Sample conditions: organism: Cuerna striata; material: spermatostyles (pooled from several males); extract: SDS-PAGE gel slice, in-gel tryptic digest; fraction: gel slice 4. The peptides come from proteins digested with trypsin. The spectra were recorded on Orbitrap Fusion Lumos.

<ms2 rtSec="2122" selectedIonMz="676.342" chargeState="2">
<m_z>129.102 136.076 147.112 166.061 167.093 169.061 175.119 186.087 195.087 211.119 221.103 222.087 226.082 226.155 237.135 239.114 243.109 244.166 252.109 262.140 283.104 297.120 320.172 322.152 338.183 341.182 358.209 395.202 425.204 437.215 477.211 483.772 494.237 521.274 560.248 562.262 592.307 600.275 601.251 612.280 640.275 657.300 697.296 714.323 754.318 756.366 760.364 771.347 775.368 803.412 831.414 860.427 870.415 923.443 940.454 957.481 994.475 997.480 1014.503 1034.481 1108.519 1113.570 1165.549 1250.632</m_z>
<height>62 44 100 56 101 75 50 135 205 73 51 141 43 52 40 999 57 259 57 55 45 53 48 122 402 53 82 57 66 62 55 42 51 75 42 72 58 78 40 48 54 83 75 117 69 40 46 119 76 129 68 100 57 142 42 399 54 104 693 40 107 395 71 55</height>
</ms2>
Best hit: THVGPGPNAYNPK
ID confidence: 0.99
Elemental formula: C60H90N18O18; Calculated mass: 1350.6680 Da; Intensity explained: 68%; Bond coverage: 11 of 12; Source protein: Outer dense fiber protein 3 (g.15499, A0A1B6GHM7); Protein positions: 46-58; Measured neutral mass: 1350.669 Da
Fragment matches: {"239.114": "b2", "1014.503": "y10", "338.183": "b3", "957.481": "y9", "1113.570": "y11", "244.166": "y2", "186.087": "int. NA", "803.412": "y7", "1108.519": "b11", "997.480": "y10-17", "147.112": "y1", "860.427": "y8", "657.300": "int. PNAYNP", "358.209": "y3", "600.275": "int. PGPNAY", "521.274": "y4", "211.119": "a2", "831.414": "b9", "129.102": "y1-18", "437.215": "int. PGPNA", "592.307": "y5", "395.202": "b4", "1250.632": "y12", "994.475": "b10", "341.182": "y3-17", "226.155": "y2-18", "221.103": "b2-18", "320.172": "b3-18", "136.076": "imm. Y", "940.454": "y9-17", "560.248": "int. PNAYN", "237.135": "int. HV"}